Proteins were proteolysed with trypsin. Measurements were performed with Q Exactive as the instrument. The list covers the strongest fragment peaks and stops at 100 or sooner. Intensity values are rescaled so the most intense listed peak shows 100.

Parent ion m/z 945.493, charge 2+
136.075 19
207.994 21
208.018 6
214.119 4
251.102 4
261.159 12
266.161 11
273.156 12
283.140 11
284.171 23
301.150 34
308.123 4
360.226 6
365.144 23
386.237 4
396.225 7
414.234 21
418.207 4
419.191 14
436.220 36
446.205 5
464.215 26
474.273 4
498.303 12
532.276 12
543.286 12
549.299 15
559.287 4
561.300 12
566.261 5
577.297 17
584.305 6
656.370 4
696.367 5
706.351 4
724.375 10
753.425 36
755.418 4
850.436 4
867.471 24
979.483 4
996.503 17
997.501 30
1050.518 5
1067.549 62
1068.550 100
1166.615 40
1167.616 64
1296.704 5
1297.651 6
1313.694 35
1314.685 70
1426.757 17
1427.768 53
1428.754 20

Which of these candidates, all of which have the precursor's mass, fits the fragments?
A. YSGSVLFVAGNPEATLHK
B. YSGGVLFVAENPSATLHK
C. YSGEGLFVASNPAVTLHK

Best fit: B

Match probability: 99%
Explained peaks: y2 = 284.17; y4 = 498.30; y6 = 656.37; y7 = 753.43; y8 = 867.47; y9 = 996.50; y10 = 1067.55; y11 = 1166.62; y12 = 1313.69; y13 = 1426.76; b2 = 251.10; b3 = 308.12; b4 = 365.14; b5 = 464.22; b6 = 577.30; b7 = 724.38; y2-H2O = 266.16; y8-NH3 = 850.44; y9-NH3 = 979.48; y10-NH3 = 1050.52; b5-H2O = 446.21; b6-H2O = 559.29; b7-H2O = 706.35; a5 = 436.22; a6 = 549.30; a7 = 696.37; internal GGV = 214.12; internal SGGV = 301.15; internal VLF = 360.23; immonium Y = 136.08